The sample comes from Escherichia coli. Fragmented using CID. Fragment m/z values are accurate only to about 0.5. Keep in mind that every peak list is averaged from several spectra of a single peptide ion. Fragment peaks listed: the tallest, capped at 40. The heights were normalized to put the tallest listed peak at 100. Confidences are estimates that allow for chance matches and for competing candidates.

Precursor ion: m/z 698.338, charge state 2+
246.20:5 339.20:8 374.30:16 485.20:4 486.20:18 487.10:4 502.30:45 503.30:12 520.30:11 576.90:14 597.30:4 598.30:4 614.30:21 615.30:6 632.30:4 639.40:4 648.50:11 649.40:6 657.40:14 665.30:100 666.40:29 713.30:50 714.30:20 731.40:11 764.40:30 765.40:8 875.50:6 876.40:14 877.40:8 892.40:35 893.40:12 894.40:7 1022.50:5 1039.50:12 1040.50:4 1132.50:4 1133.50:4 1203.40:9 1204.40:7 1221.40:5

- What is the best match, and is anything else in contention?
  ENLM[Oxidation]QVYQQAR
Estimated confidence: very strong
Other contenders: none in contention

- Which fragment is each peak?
  246.20,y2
339.20,b3-H2O
374.30,y3
485.20,y4-NH3
486.20,b4-H2O
502.30,y4
503.30,y4 M+1
520.30,y8++
576.90,y9++
614.30,b5-H2O
632.30,b5
665.30,y5
666.40,y5 M+1
713.30,b6-H2O
731.40,b6
764.40,y6
765.40,y6 M+1
875.50,y7-NH3
876.40,b7-H2O
892.40,y7
893.40,y7 M+1
894.40,b7
1039.50,y8
1040.50,y8 M+1
1132.50,b9-H2O
1133.50,b9-NH3
1203.40,b10-H2O
1204.40,b10-H2O M+1

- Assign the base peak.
  Peak at m/z 665.30, assigned y5: the last 5 residues (YQQAR), charge 1+.

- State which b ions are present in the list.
  b5, b6 and b7.

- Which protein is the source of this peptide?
  Outer membrane protein TolC (tolC, P02930), residues 23 to 33.